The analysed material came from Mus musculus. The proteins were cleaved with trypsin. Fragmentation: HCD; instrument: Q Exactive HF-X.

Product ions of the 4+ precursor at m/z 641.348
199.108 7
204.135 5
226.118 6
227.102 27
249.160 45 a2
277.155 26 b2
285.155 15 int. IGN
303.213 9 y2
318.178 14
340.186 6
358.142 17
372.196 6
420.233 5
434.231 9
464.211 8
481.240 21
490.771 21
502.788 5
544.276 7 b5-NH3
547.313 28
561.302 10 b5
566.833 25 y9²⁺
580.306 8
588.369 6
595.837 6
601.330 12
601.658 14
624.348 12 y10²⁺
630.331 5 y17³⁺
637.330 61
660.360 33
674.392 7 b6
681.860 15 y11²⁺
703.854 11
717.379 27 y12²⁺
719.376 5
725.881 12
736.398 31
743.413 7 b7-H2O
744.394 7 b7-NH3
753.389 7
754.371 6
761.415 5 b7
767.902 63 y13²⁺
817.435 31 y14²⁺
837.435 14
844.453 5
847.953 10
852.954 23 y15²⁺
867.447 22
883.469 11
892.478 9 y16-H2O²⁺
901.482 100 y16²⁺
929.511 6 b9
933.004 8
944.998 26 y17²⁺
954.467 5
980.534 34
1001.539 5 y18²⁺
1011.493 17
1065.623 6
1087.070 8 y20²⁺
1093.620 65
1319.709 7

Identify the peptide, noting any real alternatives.
LYIGNLSPAVTADDLRQLFGDRK, 0.99
Probably co-isolated: THLRDMIILPEMVGSMVGVYNGK [z=4] - y2 = 204.14, y3 = 318.18, y4 = 481.24, y5 = 580.31, y6 = 637.33, y7 = 736.40, b6 = 754.37, b7 = 867.45, y9 = 954.47, b8 = 980.53, y10 = 1011.49, b9 = 1093.62, b11 = 1319.71